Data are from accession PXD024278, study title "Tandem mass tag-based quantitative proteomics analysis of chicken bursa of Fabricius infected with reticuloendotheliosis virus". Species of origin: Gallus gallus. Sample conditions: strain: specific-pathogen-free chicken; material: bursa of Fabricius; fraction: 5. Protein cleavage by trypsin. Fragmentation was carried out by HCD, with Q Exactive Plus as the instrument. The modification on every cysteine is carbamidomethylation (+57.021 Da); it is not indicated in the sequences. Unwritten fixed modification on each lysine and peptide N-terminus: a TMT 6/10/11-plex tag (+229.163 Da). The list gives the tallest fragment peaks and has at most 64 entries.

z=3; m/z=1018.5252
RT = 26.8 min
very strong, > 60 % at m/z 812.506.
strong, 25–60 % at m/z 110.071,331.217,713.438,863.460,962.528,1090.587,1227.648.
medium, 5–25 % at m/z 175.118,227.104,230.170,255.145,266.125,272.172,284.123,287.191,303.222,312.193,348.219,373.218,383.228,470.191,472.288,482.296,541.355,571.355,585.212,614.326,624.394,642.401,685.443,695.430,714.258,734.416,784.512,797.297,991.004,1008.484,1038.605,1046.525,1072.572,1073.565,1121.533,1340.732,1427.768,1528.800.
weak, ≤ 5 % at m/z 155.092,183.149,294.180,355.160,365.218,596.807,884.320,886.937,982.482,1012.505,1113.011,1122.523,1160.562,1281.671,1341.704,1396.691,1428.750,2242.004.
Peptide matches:
1. TPLTAVPEGADDETSIHQVEYVVTPR, 99%
Elemental formula: C131[13C]4H214N33[15N]O46
Calculated mass: 3052.5556 Da
Intensity explained: 89%
Bonds covered: 20 of 25
Protein: AT-hook containing transcription factor 1 (AHCTF1, A0A8V0Y5R2)
Protein positions: 1707-1732
Species: Gallus gallus
Neutral mass: 3052.554 Da
Identified fragments: imm. H 110.071; y1 175.118; internal-PE 227.104; intact tag 230.170; y2-NH3 255.145; internal-HQ 266.125; y2 272.172; internal-PEG 284.123; internal-PLT-H2O 294.180; a1 303.222; internal-PLT 312.193; b1 331.217; internal-PEGA 355.160; y3 373.218; internal-PLTA 383.228; y4 472.288; internal-PLTAV 482.296; b3 541.355; y5 571.355; internal-PEGADD 585.212; y10^2+ 614.326; b4-H2O 624.394; b4 642.401; a5 685.443; b5-H2O 695.430; b5 713.438; y6 734.416; a6 784.512; b6 812.506; y7 863.460; y15^2+ 886.937; y8 962.528; b17^2+ 982.482; y18^2+ 1008.484; parent-H2O^3+ 1012.505; b8 1038.605; b18^2+ 1046.525; y9-H2O 1072.572; y9-NH3 1073.565; y9 1090.587; y20-NH3^2+ 1113.011; y20^2+ 1121.533; b20^2+ 1160.562; y10 1227.648; b11 1281.671; y11 1340.732; y12 1427.768; y13 1528.800